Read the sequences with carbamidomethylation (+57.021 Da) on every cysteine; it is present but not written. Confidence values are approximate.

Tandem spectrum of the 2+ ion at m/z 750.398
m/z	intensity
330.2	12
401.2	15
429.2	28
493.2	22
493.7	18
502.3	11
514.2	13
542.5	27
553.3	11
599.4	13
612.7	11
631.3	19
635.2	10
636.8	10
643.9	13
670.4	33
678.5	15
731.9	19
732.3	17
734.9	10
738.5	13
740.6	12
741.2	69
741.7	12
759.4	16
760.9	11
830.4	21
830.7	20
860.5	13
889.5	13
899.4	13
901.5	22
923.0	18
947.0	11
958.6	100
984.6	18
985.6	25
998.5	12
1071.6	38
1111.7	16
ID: AEEVLGAAQELLEK, 0.99
Calculated monoisotopic mass: 1498.7879 Da | Intensity explained: 51% | Backbone bonds with an ion: 9 of 13 | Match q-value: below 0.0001 | Protein's organism: Prymnesium parvum | Precursor neutral mass: 1498.781 Da
Annotation:
330.2	12	b3
401.2	15	a4
429.2	28	b4
493.2	22	unknown
493.7	18	unknown
502.3	11	y4
514.2	13	a5
542.5	27	b5
553.3	11	unknown
599.4	13	b6
612.7	11	unknown
631.3	19	y5
635.2	10	unknown
636.8	10	unknown
643.9	13	unknown
670.4	33	b7
678.5	15	unknown
731.9	19	unknown
732.3	17	unknown
734.9	10	unknown
738.5	13	unknown
740.6	12	unknown
741.2	69	unknown
741.7	12	prec-H2O^2
759.4	16	y6
760.9	11	unknown
830.4	21	y7
830.7	20	unknown
860.5	13	unknown
889.5	13	unknown
899.4	13	unknown
901.5	22	y8
923.0	18	unknown
947.0	11	unknown
958.6	100	y9
984.6	18	unknown
985.6	25	unknown
998.5	12	b10
1071.6	38	y10
1111.7	16	b11

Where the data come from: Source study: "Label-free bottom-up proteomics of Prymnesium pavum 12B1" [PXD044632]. Organism(s): Prymnesium parvum. Recorded for this sample: strain: 12B1; material: lyophilized cell pellet; extract: tryptic peptides (urea/SDS lysate). Enzyme used for proteolysis: trypsin. Acquired on Orbitrap Fusion with CID. Low-resolution MS/MS; allow 0.5 m/z on fragment masses.